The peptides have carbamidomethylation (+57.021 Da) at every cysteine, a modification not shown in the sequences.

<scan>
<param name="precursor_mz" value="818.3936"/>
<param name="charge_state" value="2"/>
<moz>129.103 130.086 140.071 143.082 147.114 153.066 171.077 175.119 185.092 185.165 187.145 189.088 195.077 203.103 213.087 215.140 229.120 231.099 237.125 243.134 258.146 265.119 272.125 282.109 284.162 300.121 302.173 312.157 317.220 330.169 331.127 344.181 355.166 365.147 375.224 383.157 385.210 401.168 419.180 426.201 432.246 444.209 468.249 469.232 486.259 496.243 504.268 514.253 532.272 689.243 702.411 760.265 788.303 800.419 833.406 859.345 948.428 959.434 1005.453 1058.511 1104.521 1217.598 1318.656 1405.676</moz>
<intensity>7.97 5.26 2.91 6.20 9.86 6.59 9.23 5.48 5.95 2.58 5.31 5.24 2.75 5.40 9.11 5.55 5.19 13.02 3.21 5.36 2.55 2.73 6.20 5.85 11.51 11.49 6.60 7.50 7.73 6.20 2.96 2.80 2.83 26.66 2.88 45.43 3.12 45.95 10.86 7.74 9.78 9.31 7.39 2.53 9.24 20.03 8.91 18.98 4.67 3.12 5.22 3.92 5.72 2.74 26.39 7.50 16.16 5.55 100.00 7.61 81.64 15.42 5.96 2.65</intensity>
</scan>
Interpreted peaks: 147.114 = y1, 317.220 = y3, 432.246 = y4, 833.406 = y8, 948.428 = y9, 1005.453 = y10, 1104.521 = y11, 1217.598 = y12, 1318.656 = y13, 1405.676 = y14, 231.099 = b2, 419.180 = b4, 129.103 = y1-H2O, 130.086 = y1-NH3, 213.087 = b2-H2O, 300.121 = b3-H2O, 401.168 = b4-H2O, 514.253 = b5-H2O, 203.103 = a2, 171.077 = TS-H2O internal, 187.145 = TI-CO internal, 189.088 = TS internal, 215.140 = TI internal, 272.125 = VGD internal, 284.162 = STI-H2O internal, 302.173 = STI internal, 385.210 = IVGD internal
Assignment: ETSTIVGDGS(fo)TQDAVK
Reliability: 0.65
Close rivals: ETSTIVGDGST(fo)QDAVK (confidence 0.20)

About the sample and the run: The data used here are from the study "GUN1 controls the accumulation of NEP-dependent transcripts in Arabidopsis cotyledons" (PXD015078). Species of origin: Arabidopsis thaliana. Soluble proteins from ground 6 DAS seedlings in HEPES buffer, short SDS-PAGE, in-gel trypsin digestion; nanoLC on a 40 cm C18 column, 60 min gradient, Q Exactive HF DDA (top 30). Conditions of this sample: strain: Col-0; genotype: wild type; material: seedlings (cotyledons); treatment: none (no lincomycin); time: 6 days after sowing; extract: soluble protein fraction. enzyme=trypsin.